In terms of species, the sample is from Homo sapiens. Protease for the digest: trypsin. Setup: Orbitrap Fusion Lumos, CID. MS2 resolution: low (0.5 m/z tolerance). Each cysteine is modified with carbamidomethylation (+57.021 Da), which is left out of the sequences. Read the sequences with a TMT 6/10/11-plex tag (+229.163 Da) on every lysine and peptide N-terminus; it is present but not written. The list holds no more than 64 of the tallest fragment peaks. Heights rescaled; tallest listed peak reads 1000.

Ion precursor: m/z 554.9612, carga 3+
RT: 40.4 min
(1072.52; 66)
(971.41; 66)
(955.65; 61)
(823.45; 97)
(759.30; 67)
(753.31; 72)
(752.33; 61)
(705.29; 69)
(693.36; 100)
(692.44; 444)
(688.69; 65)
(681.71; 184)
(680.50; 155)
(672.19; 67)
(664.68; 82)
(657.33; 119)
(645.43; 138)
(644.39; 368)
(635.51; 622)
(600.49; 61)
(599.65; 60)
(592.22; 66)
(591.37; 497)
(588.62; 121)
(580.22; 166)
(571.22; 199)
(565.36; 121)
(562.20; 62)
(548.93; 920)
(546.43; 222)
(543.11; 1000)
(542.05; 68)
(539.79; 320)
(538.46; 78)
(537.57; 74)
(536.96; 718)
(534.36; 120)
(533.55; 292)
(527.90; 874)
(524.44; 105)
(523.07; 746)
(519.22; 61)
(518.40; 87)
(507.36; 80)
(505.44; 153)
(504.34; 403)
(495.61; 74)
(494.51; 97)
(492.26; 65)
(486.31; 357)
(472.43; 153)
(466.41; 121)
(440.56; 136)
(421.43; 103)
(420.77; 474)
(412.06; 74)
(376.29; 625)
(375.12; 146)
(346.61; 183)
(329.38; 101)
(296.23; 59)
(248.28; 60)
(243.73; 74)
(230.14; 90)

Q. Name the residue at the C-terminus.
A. It is lysine (K).

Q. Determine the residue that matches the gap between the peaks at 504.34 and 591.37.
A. The gap amounts to 87.03; the matching residue is serine (S) at residue mass 87.03.

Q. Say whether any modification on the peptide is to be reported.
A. No modification to report.

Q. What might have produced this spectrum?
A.
#1 VHVDCMTSQK (confidence 99%)

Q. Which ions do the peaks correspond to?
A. y3 2+ at 296.23, b1 at 329.38, y1 at 376.29, b5 2+ at 420.77, b2 at 466.41, b6 2+ or y2-H2O at 486.31, y6 2+ at 492.26, y2 at 504.34, y2 13C at 505.44, b7-H2O 2+ at 527.90, b7 2+ at 536.96, parent-H2O 3+ at 548.93, b3 at 565.36, b8-H2O 2+ at 571.22, b8 2+ at 580.22, y3 at 591.37, y3 13C at 592.22, b9-H2O 2+ at 635.51, b9 2+ at 644.39, b4 at 680.50, y4 at 692.44, y4 13C at 693.36, y5 at 823.45, b6 at 971.41, b7 at 1072.52

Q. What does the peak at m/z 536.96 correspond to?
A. The peak at m/z 536.96 is b7 2+: the first 7 residues (VHVDCMT), charge 2+.

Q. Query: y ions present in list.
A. y1, y2, y3, y4, y5 and y6.